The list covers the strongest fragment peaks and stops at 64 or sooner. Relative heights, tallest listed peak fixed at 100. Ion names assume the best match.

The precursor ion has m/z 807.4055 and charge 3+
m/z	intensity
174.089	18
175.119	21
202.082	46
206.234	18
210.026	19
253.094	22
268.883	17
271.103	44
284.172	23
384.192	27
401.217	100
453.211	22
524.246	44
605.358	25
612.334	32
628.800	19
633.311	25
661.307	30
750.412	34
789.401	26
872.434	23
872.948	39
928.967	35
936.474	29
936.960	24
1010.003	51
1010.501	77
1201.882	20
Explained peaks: 175.119 (y1), 401.217 (y3), 612.334 (y10^2), 750.412 (y12^2), 872.434 (y14^2), 936.474 (y15^2), 1010.003 (y16^2), 202.082 (b2), 1010.501 (b17^2), 271.103 (b3-18), 384.192 (b4-18), 174.089 (a2)
Top hit: NSSIFQEDLYPPIIMRDPER - 90%
PTMs: none
Calculated mass: 2419.1842 Da
Matched intensity: 55%
Bond coverage: 8 of 19
Measured neutral mass: 2419.195 Da
Order not fixed by the main ion series: N1-S2, S3-I4, E7-D8, L9-Y10, P11-D17, P18-E19

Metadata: Protein digestion was performed with trypsin. Note that fragmentation was by HCD.